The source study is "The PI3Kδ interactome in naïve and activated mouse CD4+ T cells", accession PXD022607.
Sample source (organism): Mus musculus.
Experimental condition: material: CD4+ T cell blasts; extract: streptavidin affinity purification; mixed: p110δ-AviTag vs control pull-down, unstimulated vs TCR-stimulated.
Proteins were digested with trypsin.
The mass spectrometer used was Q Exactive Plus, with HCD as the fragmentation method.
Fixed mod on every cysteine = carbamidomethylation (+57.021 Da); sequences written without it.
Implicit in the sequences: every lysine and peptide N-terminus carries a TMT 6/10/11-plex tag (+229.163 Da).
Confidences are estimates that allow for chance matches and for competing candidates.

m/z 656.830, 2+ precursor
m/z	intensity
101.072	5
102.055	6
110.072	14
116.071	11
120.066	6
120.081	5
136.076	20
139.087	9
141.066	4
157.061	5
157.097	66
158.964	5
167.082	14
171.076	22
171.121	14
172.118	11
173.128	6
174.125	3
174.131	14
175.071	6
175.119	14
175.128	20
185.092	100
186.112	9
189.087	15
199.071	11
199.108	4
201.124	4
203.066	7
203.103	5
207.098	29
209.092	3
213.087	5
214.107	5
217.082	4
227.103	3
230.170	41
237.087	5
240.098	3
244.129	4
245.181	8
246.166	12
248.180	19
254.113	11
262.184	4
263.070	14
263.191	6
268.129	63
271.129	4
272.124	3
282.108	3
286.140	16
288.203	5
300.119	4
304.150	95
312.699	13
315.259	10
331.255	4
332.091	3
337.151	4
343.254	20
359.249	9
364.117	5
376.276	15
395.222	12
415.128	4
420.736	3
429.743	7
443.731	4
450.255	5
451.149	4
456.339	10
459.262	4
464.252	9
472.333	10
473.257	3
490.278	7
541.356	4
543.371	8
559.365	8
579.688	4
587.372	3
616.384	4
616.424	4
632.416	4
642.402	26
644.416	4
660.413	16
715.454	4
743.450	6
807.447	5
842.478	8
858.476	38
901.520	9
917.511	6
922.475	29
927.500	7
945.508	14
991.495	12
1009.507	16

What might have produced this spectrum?
ILSTM[+31.9898]DSPST (confidence 90%)

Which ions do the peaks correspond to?
ion	m/z
y1-H2O	102.06
y1	120.07
y2-H2O	189.09
y2	207.10
intact tag	230.17
internal SPS-H2O	254.11
internal SPS	272.12
internal DSP-H2O	282.11
y3-H2O	286.14
internal DSP	300.12
y3	304.15
a1	315.26
b1	343.25
b2	456.34
b3	543.37
a4	616.42
b4	644.42
b5	807.45
b6	922.48
b7-H2O	991.50
b7	1009.51

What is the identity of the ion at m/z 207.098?
m/z 207.098 is identified as y2, representing the last 2 residues (ST), charge 1+.